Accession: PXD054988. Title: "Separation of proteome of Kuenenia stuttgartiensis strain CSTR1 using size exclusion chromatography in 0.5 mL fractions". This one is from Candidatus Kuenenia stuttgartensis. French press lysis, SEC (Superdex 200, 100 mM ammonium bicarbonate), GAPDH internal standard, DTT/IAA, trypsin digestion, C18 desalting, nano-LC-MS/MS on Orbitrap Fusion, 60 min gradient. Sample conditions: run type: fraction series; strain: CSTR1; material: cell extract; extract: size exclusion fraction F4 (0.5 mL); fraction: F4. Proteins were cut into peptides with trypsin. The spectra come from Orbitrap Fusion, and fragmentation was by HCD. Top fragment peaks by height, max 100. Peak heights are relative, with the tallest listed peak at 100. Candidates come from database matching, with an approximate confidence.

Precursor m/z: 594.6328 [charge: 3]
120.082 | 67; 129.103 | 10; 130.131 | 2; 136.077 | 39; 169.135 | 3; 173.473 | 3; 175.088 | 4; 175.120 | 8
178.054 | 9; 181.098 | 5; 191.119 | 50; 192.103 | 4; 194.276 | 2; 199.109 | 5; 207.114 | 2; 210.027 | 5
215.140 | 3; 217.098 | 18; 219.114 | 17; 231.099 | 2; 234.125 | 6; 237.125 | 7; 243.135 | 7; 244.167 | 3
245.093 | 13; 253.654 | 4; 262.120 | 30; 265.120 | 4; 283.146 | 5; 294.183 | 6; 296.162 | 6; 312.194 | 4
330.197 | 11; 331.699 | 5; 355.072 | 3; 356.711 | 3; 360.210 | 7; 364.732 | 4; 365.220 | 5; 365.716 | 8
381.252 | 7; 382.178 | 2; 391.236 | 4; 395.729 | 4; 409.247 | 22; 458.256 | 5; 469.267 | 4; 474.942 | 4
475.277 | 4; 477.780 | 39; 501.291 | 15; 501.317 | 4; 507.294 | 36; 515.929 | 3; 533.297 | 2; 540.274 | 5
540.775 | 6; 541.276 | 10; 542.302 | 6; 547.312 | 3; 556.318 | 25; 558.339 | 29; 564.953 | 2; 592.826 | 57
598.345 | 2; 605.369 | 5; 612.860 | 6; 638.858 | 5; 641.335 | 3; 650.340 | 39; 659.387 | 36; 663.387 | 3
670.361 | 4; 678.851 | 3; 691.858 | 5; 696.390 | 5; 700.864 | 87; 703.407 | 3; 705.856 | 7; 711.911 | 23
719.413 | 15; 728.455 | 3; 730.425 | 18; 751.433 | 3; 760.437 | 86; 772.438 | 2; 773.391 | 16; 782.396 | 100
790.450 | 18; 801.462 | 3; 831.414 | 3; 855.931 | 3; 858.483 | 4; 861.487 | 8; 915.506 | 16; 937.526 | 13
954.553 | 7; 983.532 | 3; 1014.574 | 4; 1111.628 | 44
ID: AFYTDTEPEINAVRR
Confidence: firm
Formula: C78H120N22O26
Monoisotopic mass: 1780.8744 Da
Matched intensity: 46%
Protein's organism: Kuenenia stuttgartiensis
Ions assigned: y13++ 782.396; y12++ 700.864; F immonium 120.082; y10++ 592.826; a2 191.119; Y immonium 136.077; y11++ 650.340; y8++ 477.780; b2 219.114; y13-H2O++ 773.391; y8-NH3 937.526; y1 175.120; internal YT-CO 237.125; y8 954.553; internal EI 243.135; y9++ 542.302; y12-H2O++ 691.858; y8-NH3++ 469.267; internal YT 265.120; y6++ 364.732; y14++ 855.931; y11-H2O++ 641.335; internal EI-CO 215.140; y6 728.455; y5-NH3 598.345; b3 382.178; y9-H2O++ 533.297; internal TE 231.099